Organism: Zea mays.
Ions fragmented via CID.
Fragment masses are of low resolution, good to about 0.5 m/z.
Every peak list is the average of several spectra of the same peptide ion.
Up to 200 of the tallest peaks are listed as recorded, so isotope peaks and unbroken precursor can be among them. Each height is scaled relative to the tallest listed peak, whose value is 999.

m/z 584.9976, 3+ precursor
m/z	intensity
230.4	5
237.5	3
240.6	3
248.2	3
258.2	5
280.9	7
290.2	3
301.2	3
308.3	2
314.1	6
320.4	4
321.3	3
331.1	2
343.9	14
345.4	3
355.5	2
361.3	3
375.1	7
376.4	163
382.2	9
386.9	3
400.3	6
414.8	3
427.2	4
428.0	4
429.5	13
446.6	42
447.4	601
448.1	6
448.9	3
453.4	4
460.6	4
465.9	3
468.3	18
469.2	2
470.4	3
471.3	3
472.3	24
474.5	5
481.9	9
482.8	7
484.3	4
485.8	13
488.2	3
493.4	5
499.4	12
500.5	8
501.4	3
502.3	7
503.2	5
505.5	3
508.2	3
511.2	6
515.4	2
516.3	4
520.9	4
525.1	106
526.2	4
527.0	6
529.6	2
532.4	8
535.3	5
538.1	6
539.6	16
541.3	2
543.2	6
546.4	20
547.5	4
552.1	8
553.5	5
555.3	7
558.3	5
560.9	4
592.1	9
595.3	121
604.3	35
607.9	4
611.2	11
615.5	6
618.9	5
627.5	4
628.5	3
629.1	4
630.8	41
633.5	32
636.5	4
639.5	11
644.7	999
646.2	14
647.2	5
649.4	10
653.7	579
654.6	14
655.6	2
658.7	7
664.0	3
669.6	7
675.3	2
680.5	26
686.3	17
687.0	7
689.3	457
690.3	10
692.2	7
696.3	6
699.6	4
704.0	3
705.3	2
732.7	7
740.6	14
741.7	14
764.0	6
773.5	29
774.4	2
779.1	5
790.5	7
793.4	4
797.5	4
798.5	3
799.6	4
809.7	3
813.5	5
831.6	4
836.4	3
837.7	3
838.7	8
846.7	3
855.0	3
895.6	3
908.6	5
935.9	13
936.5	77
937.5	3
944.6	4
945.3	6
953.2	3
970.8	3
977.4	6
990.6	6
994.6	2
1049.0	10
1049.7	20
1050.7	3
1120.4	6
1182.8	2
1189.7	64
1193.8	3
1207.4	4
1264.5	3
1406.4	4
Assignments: y1 = 376.4 | y2 = 447.4 | y3 = 546.4 | y4 = 633.5 | b5 = 773.5 | b6 = 936.5 | b7 = 1049.7 | b7²⁺ = 525.1 | b10²⁺ = 653.7 | b11²⁺ = 689.3 | b9-H2O = 1189.7 | b9-H2O²⁺ = 595.3 | b10-H2O²⁺ = 644.7 | b11-H2O²⁺ = 680.5 | y3 isotope = 547.5 | b5 isotope = 774.4 | b6 isotope = 937.5 | b7 isotope = 1050.7
Best hit: [+229.1629]-ADIEDYLASVAK[+229.1629]
P(correct): 99%
Calculated monoisotopic mass: 1751.9711 Da; Explained intensity: 79%; Residues whose order the peaks leave open: A1-D5